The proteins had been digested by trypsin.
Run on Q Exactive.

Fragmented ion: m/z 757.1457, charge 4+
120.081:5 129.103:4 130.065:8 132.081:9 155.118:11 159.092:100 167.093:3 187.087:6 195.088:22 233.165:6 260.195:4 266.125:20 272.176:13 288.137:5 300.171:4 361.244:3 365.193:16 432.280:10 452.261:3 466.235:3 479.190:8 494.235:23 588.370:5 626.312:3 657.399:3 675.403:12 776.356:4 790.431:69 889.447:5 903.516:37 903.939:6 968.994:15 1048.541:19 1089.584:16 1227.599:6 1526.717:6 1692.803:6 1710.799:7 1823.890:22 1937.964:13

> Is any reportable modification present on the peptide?
Yes, the peptide bears deamidation on N22.

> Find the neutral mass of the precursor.
In daltons, 3024.554, from (m/z − 1.00728) × 4.

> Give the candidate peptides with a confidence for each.
GHAVEPSASLVPHEDPSLLWIN[Deamidated]SGVATLK (confident)

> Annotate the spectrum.
y2+ at 260.195; y3+ at 361.244; y4+ at 432.280; y6+ at 588.370; y7+ at 675.403; y8+ at 790.431; y9+ at 903.516; y9++ at 452.261; y10+ at 1089.584; b2+ at 195.088; b3+ at 266.125; b4+ at 365.193; b5+ at 494.235; b11+ at 1048.541; b15+ at 1526.717; b17+ at 1710.799; b18+ at 1823.890; b19++ at 968.994; y1-H2O+ at 129.103; y7-H2O+ at 657.399; b10-H2O++ at 466.235; b17-H2O+ at 1692.803; a2+ at 167.093; internal LW-CO at 272.176; internal LW at 300.171; internal PHED at 479.190; imm(W) at 159.092

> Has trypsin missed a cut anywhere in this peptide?
Zero missed sites.

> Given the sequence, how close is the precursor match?
m/z (calc) = 757.1462; error = -0.6 ppm.